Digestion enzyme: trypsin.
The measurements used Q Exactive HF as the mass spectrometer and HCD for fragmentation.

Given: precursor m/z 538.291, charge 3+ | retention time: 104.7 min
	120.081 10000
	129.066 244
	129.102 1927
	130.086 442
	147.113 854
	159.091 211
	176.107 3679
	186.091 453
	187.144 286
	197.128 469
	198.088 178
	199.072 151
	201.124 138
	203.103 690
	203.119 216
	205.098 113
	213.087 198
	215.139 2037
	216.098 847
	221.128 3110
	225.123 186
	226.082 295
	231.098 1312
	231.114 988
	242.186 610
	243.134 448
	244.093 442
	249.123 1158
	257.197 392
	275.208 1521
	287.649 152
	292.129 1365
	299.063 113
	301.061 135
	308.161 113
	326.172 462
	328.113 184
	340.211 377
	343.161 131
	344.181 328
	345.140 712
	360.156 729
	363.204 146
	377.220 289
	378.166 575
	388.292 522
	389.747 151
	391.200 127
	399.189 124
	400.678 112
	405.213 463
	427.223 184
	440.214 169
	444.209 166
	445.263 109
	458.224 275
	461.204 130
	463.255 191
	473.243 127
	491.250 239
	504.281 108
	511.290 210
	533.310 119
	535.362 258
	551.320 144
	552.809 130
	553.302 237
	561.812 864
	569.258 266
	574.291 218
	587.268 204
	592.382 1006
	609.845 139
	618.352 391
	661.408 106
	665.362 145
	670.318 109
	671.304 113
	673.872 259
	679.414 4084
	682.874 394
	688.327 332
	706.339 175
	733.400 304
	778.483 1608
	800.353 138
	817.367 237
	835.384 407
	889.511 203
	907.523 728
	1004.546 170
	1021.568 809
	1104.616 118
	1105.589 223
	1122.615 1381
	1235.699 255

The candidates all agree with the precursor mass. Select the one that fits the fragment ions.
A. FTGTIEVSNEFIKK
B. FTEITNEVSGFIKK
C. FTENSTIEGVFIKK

B. How many b and y ions does each candidate match? 7 for A, 23 for B and 10 for C.

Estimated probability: 0.99
Assignments: 120.081 (immonium F) | 129.102 (y1-H2O+) | 130.086 (y1-NH3+) | 147.113 (y1+) | 187.144 (int(IT-CO)) | 197.128 (int(IT-H2O)) | 198.088 (int(TN-H2O)) | 203.103 (int(TE-CO)) | 205.098 (int(GF)) | 213.087 (int(TE-H2O)) | 215.139 (int(IT)) | 216.098 (int(TN)) | 221.128 (a2+) | 225.123 (int(EI-H2O)) | 226.082 (int(NE-H2O)) | 231.098 (int(TE)) | 231.114 (b2-H2O+) | 242.186 (int(IK)) | 243.134 (int(EI)) | 244.093 (int(NE)) | 249.123 (b2+) | 257.197 (y2-H2O+) | 275.208 (y2+) | 292.129 (int(SGF)) | 326.172 (int(TEI-H2O)) | 340.211 (y6++) | 343.161 (int(NEV)) | 344.181 (int(TEI)) | 345.140 (int(TNE)) | 360.156 (b3-H2O+) | 378.166 (b3+) | 388.292 (y3+) | 389.747 (y7++) | 391.200 (int(VSGF)) | 405.213 (int(SGFI)) | 444.209 (int(TNEV)) | 445.263 (y8-H2O++) | 458.224 (int(EITN)) | 463.255 (a4+) | 473.243 (b4-H2O+) | 491.250 (b4+) | 511.290 (y9++) | 535.362 (y4+) | 552.809 (y10-H2O++) | 553.302 (y10-NH3++) | 561.812 (y10++) | 574.291 (b5-H2O+) | 592.382 (y5+) | 609.845 (y11-NH3++) | 618.352 (y11++) | 661.408 (y6-H2O+) | 673.872 (y12-H2O++) | 679.414 (y6+) | 682.874 (y12++) | 688.327 (b6-H2O+) | 706.339 (b6+) | 733.400 (y13++) | 778.483 (y7+) | 817.367 (b7-H2O+) | 835.384 (b7+) | 889.511 (y8-H2O+) | 907.523 (y8+) | 1004.546 (y9-NH3+) | 1021.568 (y9+) | 1105.589 (y10-NH3+) | 1122.615 (y10+) | 1235.699 (y11+)